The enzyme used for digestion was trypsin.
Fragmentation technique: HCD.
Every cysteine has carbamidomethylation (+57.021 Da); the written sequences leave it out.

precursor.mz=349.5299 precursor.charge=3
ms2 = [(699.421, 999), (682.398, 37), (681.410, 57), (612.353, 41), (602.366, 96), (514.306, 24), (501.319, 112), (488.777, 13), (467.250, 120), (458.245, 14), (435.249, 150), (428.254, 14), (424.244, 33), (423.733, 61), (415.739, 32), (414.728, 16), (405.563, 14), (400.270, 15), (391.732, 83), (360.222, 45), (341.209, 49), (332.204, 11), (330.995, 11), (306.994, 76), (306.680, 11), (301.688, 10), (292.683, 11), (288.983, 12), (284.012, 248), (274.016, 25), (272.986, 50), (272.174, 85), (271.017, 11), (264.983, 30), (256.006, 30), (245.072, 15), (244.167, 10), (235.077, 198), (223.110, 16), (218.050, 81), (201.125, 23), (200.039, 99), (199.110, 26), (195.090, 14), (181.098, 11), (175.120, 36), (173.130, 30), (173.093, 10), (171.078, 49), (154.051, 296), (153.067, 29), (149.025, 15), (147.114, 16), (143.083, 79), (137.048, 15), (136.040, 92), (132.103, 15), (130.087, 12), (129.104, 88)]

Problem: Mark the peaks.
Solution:
  175.120 y1
  272.174 y2
  400.270 y3
  501.319 y4
  602.366 y5
  301.688 y5++
  699.421 y6
  423.733 y7++
  467.250 y8++
  201.125 b2
  292.683 y5-H2O++
  681.410 y6-H2O
  682.398 y6-NH3
  341.209 y6-H2O++
  391.732 y7-CH4SO++
  414.728 y7-H2O++
  435.249 y8-CH4SO++
  458.245 y8-H2O++
  173.130 a2
  181.098 int PT-H2O
  199.110 int PT
  235.077 int SM[Oxidation]
  428.254 int PTTK

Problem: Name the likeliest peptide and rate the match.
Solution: ISM[Oxidation]PTTKPR
Conf.: 99%
Next best: none close

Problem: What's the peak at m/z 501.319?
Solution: It is y4 at m/z 501.319: the last 4 residues (TKPR), charge 1+.

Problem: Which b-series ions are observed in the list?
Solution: b2.